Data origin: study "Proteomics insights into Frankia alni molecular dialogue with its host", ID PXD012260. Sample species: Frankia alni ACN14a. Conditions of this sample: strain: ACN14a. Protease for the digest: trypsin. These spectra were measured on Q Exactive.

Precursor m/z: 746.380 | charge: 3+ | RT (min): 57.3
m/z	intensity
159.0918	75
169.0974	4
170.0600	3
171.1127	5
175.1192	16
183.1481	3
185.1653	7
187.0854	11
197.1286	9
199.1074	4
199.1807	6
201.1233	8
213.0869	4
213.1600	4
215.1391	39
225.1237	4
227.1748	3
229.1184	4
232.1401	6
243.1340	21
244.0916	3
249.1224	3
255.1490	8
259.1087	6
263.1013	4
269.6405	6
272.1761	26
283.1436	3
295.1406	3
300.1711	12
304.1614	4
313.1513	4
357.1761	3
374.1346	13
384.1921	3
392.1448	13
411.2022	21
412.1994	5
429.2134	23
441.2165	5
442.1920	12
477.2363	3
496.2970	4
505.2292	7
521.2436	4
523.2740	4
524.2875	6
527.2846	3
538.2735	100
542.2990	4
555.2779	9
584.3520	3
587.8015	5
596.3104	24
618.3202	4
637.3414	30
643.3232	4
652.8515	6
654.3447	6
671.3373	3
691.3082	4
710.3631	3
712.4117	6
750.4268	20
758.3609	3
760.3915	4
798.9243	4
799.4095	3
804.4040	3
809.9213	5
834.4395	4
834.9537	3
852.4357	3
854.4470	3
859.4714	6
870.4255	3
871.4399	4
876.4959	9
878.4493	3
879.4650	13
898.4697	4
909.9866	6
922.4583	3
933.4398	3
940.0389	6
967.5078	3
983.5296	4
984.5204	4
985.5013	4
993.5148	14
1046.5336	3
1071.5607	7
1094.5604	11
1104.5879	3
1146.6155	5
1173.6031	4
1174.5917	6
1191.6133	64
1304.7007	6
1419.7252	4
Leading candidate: EIWIEFDLPTNEIVPHER (confident, 99%)
Modified residues: none | Molecular formula: C103H153N25O31 | Explained intensity: 77% | Neutral mass: 2236.118 Da
Annotation:
175.1192: y1
304.1614: y2
441.2165: y3
538.2735: y4
269.6405: y4++
637.3414: y5
750.4268: y6
879.4650: y7
993.5148: y8
1094.5604: y9
1191.6133: y10
596.3104: y10++
1304.7007: y11
652.8515: y11++
1419.7252: y12
710.3631: y12++
243.1340: b2
429.2134: b3
542.2990: b4
671.3373: b5
933.4398: b7
521.2436: y4-NH3
1173.6031: y10-H2O
1174.5917: y10-NH3
587.8015: y10-NH3++
225.1237: b2-H2O
411.2022: b3-H2O
524.2875: b4-H2O
215.1391: a2
171.1127: internal PT-CO
185.1653: internal IV-CO
197.1286: internal VP
199.1074: internal PT
201.1233: internal DL-CO
213.1600: internal IV
229.1184: internal DL
244.0916: internal NE
263.1013: internal FD
272.1761: internal IW-CO
295.1406: internal PTN-H2O
300.1711: internal IW
313.1513: internal PTN
357.1761: internal NEI
374.1346: internal EFD-H2O
392.1448: internal EFD
442.1920: internal PTNE
505.2292: internal IEFD
555.2779: internal PTNEI
654.3447: internal PTNEIV
159.0918: imm. W